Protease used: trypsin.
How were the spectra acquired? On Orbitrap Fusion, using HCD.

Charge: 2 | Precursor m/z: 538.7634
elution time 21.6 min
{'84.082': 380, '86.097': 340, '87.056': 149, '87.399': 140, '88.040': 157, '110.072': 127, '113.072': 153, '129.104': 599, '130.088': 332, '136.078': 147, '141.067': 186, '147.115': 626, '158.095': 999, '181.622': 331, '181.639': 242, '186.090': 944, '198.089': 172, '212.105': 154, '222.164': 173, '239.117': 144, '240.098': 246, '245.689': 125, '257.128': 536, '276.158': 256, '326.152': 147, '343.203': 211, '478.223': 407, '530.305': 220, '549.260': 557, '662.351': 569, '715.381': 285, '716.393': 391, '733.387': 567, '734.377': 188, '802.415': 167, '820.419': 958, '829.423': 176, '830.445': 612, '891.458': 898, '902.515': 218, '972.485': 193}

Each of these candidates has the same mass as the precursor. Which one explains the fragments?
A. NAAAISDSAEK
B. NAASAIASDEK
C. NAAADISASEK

NAASAIASDEK (B). b and y ions matched to peaks: 7 for A, 9 for B and 6 for C.

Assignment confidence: 0.99
Ions assigned:
m/z 147.12: y1
m/z 276.16: y2
m/z 478.22: y4
m/z 549.26: y5
m/z 662.35: y6
m/z 733.39: y7
m/z 820.42: y8
m/z 891.46: y9
m/z 186.09: b2
m/z 257.13: b3
m/z 129.10: y1-H2O
m/z 130.09: y1-NH3
m/z 715.38: y7-H2O
m/z 802.42: y8-H2O
m/z 239.12: b3-H2O
m/z 240.10: b3-NH3
m/z 326.15: b4-H2O
m/z 87.06: a1
m/z 158.10: a2
m/z 343.20: ASAI internal
m/z 84.08: imm K-NH3
m/z 86.10: imm L/I
m/z 88.04: imm D